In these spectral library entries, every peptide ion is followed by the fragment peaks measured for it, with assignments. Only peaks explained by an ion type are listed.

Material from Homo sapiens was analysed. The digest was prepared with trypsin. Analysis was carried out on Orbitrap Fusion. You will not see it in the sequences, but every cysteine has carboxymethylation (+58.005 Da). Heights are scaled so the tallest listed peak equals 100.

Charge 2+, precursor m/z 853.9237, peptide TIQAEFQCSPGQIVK
147.112 | 15% [y1+]
187.143 | 56% [a2+]
200.102 | 18% [internal QA]
215.138 | 38% [b2+]
283.138 | 20% [internal PGQ]
343.197 | 33% [b3+]
414.233 | 28% [b4+]
641.397 | 62% [y6+]
728.434 | 50% [y7+]
737.850 | 28% [y13-H2O++]
889.445 | 69% [y8+]
1000.482 | 31% [y9-NH3+]
1017.492 | 46% [y9+]
1164.572 | 100% [y10+]
1293.607 | 62% [y11+]
1364.629 | 58% [y12+]
Estimated confidence: very strong, 99%

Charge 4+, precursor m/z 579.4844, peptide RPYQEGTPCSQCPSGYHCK
231.078 | 16% [internal PC-CO]
254.160 | 35% [b2+]
259.074 | 24% [internal PC]
308.127 | 15% [y2+]
366.177 | 12% [b6++]
407.696 | 7% [b7-H2O++]
408.191 | 7% [b7-NH3++]
416.701 | 27% [b7++]
417.221 | 21% [b3+]
425.181 | 37% [y7++]
445.186 | 18% [y3+]
456.224 | 13% [b8-H2O++]
495.181 | 53% [y12+++]
536.729 | 9% [b9-H2O++]
545.284 | 33% [b4+]
574.984 | 15% [prec-H2O++++]
575.232 | 13% [prec-NH3++++]
635.176 | 11% [internal PCSQC]
644.273 | 20% [b11-H2O++]
646.329 | 9% [a5+]
665.272 | 20% [y5+]
674.326 | 30% [b5+]
693.739 | 15% [y11++]
724.783 | 9% [b12-H2O++]
731.347 | 48% [b6+]
733.763 | 9% [y12-NH3++]
742.268 | 100% [y12++]
752.299 | 30% [y6+]
804.401 | 21% [a7+]
812.297 | 9% [y14-H2O++]
814.382 | 7% [b7-H2O+]
832.393 | 47% [b7+]
849.355 | 76% [y7+]
1010.367 | 25% [y8+]
1225.455 | 21% [y10+]
1386.480 | 14% [y11+]
Estimated confidence: very strong, 99%